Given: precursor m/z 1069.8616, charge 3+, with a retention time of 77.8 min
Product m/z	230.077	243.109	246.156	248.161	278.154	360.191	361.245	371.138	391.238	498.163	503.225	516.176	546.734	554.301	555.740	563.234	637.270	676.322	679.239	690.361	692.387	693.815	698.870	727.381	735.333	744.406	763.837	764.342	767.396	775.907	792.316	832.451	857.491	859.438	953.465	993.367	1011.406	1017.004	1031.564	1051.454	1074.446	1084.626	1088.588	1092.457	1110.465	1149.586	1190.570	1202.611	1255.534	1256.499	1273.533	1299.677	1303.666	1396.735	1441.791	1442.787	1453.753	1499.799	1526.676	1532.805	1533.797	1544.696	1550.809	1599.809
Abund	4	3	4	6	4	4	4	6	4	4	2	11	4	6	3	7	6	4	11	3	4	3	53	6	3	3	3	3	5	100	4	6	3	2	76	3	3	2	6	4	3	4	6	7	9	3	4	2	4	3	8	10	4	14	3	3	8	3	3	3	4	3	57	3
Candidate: NDSGSASGSFTVYITGLPGPPNGPLETTEITK
Certainty: strong, 90%
PTMs: none; Calculated mass: 3206.5619 Da; From protein: non-specific serine/threonine protein kinase (PSYICH_LOCUS4557, A0A9P0CR31); Organism: Psylliodes chrysocephalus; Precursor neutral mass: 3206.563 Da
Peak labels: 248.16 -> y2+ | 361.25 -> y3+ | 692.39 -> y6+ | 1031.56 -> y9+ | 1088.59 -> y10+ | 1299.68 -> y12+ | 1396.74 -> y13+ | 698.87 -> y13++ | 1453.75 -> y14+ | 727.38 -> y14++ | 1550.81 -> y15+ | 775.91 -> y15++ | 832.45 -> y16++ | 230.08 -> b2+ | 1011.41 -> b11+ | 1110.47 -> b12+ | 1273.53 -> b13+ | 1544.70 -> b16+ | 690.36 -> y13-NH3++ | 1532.81 -> y15-H2O+ | 1533.80 -> y15-NH3+ | 767.40 -> y15-NH3++ | 1092.46 -> b12-H2O+ | 1255.53 -> b13-H2O+ | 1256.50 -> b13-NH3+ | 1526.68 -> b16-H2O+

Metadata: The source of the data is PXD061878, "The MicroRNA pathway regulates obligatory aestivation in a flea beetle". The specimen is from Psylliodes chrysocephalus. Proteolytic enzyme: trypsin. MS instrument: Q Exactive | fragmentation: HCD.